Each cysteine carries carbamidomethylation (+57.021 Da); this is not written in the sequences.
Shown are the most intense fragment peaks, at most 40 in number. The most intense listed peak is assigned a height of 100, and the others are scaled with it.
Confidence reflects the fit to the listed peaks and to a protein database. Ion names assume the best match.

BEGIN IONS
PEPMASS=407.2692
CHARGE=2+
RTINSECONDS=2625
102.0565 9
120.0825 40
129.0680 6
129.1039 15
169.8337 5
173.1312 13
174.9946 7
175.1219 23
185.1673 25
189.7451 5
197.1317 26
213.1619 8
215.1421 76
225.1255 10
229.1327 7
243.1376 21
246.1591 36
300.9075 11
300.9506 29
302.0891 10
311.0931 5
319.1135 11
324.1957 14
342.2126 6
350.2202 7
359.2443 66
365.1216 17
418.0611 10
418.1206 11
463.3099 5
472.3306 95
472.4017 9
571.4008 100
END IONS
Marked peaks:
175.1219: y(1) +R
246.1591: y(2) +A
359.2443: y(3) +L
472.3306: y(4) +L
571.4008: y(5) +V
243.1376: b(2) +EI
229.1327: y(2)-NH3
225.1255: b(2)-H2O
324.1957: b(3)-H2O
102.0565: a(1)
215.1421: a(2)
185.1673: int IV-CO
213.1619: int IV
Best candidate: EIVLLAR (very strong, 99%)
Modified residues: none
Theoretical neutral mass: 812.5120 Da
Precursor error: +14.6 ppm
Protein match: Aminotransferase (CKN69_07635, A0A7Z8CYZ9)

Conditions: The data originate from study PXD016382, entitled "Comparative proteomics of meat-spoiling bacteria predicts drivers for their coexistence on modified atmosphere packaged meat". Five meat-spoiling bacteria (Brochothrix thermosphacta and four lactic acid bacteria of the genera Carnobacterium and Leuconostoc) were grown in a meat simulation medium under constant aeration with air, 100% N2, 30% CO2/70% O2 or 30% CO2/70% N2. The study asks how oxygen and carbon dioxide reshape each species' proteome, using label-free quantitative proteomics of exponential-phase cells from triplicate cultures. The sample: material: bacterial cells; medium: meat simulation medium; time: exponential growth phase. Enzyme: trypsin. Peptides were fragmented with HCD and the spectra were recorded on Q Exactive HF-X.